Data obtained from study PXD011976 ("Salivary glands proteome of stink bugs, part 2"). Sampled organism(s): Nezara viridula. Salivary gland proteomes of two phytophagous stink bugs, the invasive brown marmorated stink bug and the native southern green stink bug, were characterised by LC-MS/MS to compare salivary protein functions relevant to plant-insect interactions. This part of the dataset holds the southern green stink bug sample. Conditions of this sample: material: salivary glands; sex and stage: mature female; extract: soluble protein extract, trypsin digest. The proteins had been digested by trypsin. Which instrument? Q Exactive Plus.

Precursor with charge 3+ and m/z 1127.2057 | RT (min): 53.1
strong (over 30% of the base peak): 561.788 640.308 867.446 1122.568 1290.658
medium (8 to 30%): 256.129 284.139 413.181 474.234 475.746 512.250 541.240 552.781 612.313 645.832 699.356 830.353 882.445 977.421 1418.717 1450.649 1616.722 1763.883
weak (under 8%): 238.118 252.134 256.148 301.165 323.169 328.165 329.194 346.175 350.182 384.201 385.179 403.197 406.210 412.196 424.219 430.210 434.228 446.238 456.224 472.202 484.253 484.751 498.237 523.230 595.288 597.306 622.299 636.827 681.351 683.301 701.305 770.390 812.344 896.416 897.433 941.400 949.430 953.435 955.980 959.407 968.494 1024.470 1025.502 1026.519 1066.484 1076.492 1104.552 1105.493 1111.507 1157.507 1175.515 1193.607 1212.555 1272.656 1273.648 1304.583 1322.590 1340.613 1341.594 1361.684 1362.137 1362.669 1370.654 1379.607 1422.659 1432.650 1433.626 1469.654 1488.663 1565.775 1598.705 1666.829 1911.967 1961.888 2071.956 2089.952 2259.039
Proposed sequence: GAPWEVPDTASTQEFPTFGAPAPGTPAPSWGPR
Reliability: very high
Chemical formula: C155H219N39O47
Mass error: +0.2 ppm
Matched intensity: 81%
Taxon: Nezara viridula
Neutral mass: 3378.595 Da
Marked peaks: 1290.658: y13, 1122.568: y11, 867.446: y8, 640.308: b6, 561.788: y11^2+, 1418.717: y15, 699.356: y6, 645.832: y13^2+, 413.181: int(PWE), 512.250: int(PWEV), 1763.883: y18, 1616.722: b15, 552.781: y11-H2O^2+, 541.240: b5, 612.313: a6, 284.139: int(PW), 256.129: int(PGT), 882.445: y18^2+, 474.234: int(PTFGA), 475.746: y9-H2O^2+, 1361.684: y14, 2089.952: b20, 424.219: int(PAPGT), 1193.607: y12, 1469.654: b14, 329.194: y3, 1024.470: b10, 968.494: y9, 681.351: y14^2+, 622.299: b6-H2O, 403.197: int(PTFG), 434.228: y8^2+, 1370.654: y27^2+, 1598.705: b15-H2O, 1322.590: b13-H2O, 636.827: y13-H2O^2+, 1565.775: y16, 328.165: int(FPT-H2O), 1272.656: y13-H2O, 955.980: y19^2+, 597.306: y12^2+, 953.435: b9, 484.751: y9^2+, 238.118: int(PGT-H2O), 1212.555: b12, 770.390: y7, 384.201: a4, 412.196: b4, 1362.137: y27-NH3^2+, 523.230: b5-H2O, 1340.613: b13, 1104.552: y11-H2O, 1111.507: b11, 1666.829: y17, 472.202: int(PDTAS), 1961.888: b18, 346.175: int(FPT), 350.182: y6^2+, 323.169: int(PAPG)